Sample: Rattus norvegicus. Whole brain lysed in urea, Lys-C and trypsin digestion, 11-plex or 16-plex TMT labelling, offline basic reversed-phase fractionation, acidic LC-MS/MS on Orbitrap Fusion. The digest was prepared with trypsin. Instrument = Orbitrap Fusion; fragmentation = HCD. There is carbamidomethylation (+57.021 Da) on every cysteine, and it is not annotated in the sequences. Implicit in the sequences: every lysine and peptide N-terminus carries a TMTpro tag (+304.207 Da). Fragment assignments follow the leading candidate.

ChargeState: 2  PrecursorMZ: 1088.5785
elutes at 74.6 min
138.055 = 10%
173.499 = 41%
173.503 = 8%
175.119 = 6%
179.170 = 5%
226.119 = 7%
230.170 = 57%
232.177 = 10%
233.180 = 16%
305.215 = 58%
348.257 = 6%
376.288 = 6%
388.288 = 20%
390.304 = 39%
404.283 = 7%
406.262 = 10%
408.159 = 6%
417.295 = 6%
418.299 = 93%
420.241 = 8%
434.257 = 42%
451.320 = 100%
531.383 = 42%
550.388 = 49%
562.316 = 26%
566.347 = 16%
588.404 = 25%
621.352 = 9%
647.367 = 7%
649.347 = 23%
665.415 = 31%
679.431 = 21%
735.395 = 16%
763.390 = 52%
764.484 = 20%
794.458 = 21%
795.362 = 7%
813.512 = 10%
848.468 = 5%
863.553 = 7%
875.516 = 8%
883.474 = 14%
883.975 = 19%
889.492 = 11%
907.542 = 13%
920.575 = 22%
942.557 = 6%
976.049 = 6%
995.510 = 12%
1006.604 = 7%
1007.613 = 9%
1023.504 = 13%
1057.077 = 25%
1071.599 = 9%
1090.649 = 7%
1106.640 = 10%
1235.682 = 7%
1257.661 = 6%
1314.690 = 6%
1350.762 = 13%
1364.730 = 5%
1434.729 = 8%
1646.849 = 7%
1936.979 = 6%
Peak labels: 451.32 = y1 +K | 566.35 = y2 +D | 679.43 = y3 +I | 794.46 = y4 +D | 907.54 = y5 +L | 1006.60 = y6 +V | 434.26 = b1 +E | 562.32 = b2 +Q | 649.35 = b3 +S | 763.39 = b4 +N | 1023.50 = b6 +PY | 406.26 = a1 | 621.35 = a3 | 735.40 = a4 | 995.51 = a6 | 408.16 = internal-PYM[Oxidation] | 305.22 = tag ion | 1007.61 = y6 iso1
Putative IDs:
1. EQSNPYM[Oxidation]VLDIDK, 99%
Molecular formula: C83[13C]14H156N18[15N]4O31S
Monoisotopic mass: 2175.1379 Da
Intensity explained: 38%
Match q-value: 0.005
Protein: Rho-associated protein kinase 2 (Rock2, Q62868)
Organism: Rattus norvegicus
Measured neutral mass: 2175.142 Da
Order not shown by the fragments: P5-Y6